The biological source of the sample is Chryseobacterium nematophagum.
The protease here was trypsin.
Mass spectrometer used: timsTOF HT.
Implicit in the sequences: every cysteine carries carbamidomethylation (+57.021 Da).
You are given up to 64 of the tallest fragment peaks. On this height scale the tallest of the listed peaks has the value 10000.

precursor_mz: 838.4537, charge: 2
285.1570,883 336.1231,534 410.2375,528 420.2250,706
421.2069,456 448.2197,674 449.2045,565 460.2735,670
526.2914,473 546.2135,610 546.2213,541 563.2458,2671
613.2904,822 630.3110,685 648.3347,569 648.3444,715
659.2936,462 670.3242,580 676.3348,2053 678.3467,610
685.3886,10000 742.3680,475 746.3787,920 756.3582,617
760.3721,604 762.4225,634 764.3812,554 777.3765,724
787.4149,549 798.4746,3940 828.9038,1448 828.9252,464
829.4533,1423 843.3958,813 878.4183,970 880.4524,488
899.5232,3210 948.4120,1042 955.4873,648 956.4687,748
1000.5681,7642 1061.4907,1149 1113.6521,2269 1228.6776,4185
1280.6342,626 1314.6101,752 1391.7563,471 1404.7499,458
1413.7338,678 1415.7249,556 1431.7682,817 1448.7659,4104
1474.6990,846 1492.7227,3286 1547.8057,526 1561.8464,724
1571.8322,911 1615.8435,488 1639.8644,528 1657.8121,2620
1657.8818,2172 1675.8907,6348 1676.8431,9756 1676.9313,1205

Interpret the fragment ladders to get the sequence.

The precursor, m/z 838.4537 with charge state 2+, has neutral mass 1674.893 Da.

We read the y series from the C-terminus, starting from water plus a proton (19.018):
y 460.2735: +441.2557 = a gap of unknown composition
y 685.3886: +225.1151 = tentatively P + Q, order unknown
y 798.4746: +113.0860 = L/I
y 899.5232: +101.0486 = T
y 1000.5681: +101.0449 = T
y 1113.6521: +113.0840 = L/I
y 1228.6776: +115.0255 = D
y 1391.7563: +163.0787 = Y
y 1448.7659: +57.0096 = G
y 1561.8464: +113.0805 = L/I
Remaining mass between the last y ion and MH+: 114.05 = N

b series, read from the N-terminus, starting from a proton (1.007):
b 285.1570: +284.1497 = tentatively Q + R, order unknown
b 448.2197: +163.0627 = Y
b 563.2458: +115.0261 = D
b 676.3348: +113.0890 = L/I
b 777.3765: +101.0417 = T
b 878.4183: +101.0418 = T

So far the sequence reads NLGYDLTTL<gap 225.1151><gap 441.2557>, with masses in place of the unread parts. I and L are not distinguished.

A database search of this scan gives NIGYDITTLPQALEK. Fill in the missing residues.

- PQ: calculated 225.111, observed 225.1151
- ALEK: calculated 441.259, observed 441.2557
Whole peptide: calculated 1674.883 Da, measured 1674.893.

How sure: 99%
Labelled peaks: b3 (285.1570), int(LPQA) (410.2375), a4 (420.2250), b4 (448.2197), int(IGYD) (449.2045), y4 (460.2735), b5-NH3 (546.2213), b5 (563.2458), a6 (648.3347), b6 (676.3348), y6 (685.3886), b7 (777.3765), y7 (798.4746), precursor-H2O^2 (829.4533), b8 (878.4183), y8 (899.5232), y9 (1000.5681), y10 (1113.6521), y11 (1228.6776), y12 (1391.7563), y13 (1448.7659), y14 (1561.8464), precursor (1675.8907)